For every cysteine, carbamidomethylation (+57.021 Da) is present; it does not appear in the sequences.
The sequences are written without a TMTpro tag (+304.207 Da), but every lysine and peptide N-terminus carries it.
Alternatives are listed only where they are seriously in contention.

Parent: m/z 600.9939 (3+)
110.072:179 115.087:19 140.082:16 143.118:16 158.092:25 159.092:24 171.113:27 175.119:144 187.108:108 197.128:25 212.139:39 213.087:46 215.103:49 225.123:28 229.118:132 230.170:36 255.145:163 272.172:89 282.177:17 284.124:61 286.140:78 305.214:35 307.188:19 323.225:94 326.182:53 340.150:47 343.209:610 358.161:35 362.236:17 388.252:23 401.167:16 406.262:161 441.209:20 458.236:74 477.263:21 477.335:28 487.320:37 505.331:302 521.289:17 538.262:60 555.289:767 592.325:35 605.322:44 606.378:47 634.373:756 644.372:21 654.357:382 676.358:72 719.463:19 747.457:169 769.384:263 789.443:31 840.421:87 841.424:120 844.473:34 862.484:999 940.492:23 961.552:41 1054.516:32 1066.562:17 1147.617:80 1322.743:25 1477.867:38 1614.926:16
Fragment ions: 143.12 = int. VA-CO; 158.09 = y1-NH3; 171.11 = int. VA; 175.12 = y1; 187.11 = int. DV-CO; 197.13 = int. VP; 213.09 = int. PD; 215.10 = int. DV; 229.12 = int. VE; 255.15 = y2-NH3; 272.17 = y2; 284.12 = int. PDA; 286.14 = int. DVA; 305.21 = whole tag; 326.18 = y3-NH3; 340.15 = int. ELD-H2O; 343.21 = y3; 358.16 = int. ELD; 401.17 = int. DVAD; 406.26 = b1; 441.21 = y4-NH3; 458.24 = y4; 477.34 = a2; 487.32 = b2-H2O; 505.33 = b2; 538.26 = y5-NH3; 555.29 = y5; 606.38 = a3; 634.37 = b3; 654.36 = y6; 719.46 = a4; 747.46 = b4; 769.38 = y7; 840.42 = y8; 844.47 = b5-H2O; 862.48 = b5; 961.55 = b6; 1054.52 = y10; 1147.62 = b8
Best candidate: TVELDVADVPDAPR
Posterior probability: 99%
Chemical formula: C72[13C]7H130N18[15N]2O27 | Monoisotopic mass: 1799.9590 Da | Precursor error: +0.5 ppm | Explained intensity: 86% | Bonds covered: 13 of 13 | Source protein: Titin (TTN, A0A9F5I8Y1) | Organism: Python bivittatus | Observed mass: 1799.960 Da | Order not fixed by the main ion series: none

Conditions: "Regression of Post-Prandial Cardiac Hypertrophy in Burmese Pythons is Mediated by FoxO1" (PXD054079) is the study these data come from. Sample source (organism): Python bivittatus. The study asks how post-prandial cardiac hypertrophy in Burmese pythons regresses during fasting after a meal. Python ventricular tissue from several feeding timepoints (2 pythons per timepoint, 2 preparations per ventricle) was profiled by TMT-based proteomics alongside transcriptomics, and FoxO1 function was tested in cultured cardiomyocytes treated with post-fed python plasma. Conditions of this sample: material: heart ventricle tissue; mixed: pooled feeding timepoints (TMT multiplex). Digestion was done with trypsin. MS instrument: Q Exactive HF-X. Peaks come from MaxQuant's processed lists, in which most multiply charged fragments are given as 1+.